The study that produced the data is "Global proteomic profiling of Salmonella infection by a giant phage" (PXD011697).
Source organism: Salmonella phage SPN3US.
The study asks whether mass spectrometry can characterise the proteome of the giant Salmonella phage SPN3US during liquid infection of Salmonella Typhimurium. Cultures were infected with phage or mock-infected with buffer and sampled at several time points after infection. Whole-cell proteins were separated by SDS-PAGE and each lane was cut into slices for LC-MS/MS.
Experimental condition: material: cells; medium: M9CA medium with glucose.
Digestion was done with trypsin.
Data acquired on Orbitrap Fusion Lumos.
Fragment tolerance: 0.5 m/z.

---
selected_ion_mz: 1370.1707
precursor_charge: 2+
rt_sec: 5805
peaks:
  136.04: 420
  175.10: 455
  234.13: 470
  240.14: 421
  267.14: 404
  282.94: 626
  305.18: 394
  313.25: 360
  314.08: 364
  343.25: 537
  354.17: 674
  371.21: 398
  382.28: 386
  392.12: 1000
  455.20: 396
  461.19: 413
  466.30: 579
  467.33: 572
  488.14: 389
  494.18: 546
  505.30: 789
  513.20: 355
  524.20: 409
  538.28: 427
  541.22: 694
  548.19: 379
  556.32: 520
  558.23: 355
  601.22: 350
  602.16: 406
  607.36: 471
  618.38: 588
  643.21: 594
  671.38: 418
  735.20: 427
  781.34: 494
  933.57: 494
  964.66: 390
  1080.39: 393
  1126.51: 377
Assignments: 234.13 y2, 305.18 y3, 392.12 y4, 505.30 y5, 618.38 y6, 933.57 y9, 558.23 b6, 671.38 b7, 541.22 b6-NH3, 781.34 b8-H2O
Candidate: M(ox)GPGQALQLFDGSNQVFDAEIISASK (fairly high, 90%)
Modified residues: oxidation on M1
Chemical formula: C119H187N31O41S
Monoisotopic mass: 2738.3221 Da
Error: +1.7 ppm
Explained intensity: 30%
Measured neutral mass: 2738.327 Da
Residues the ladder does not order: M1-A6, Q8-F17, D18-E20, S25-K26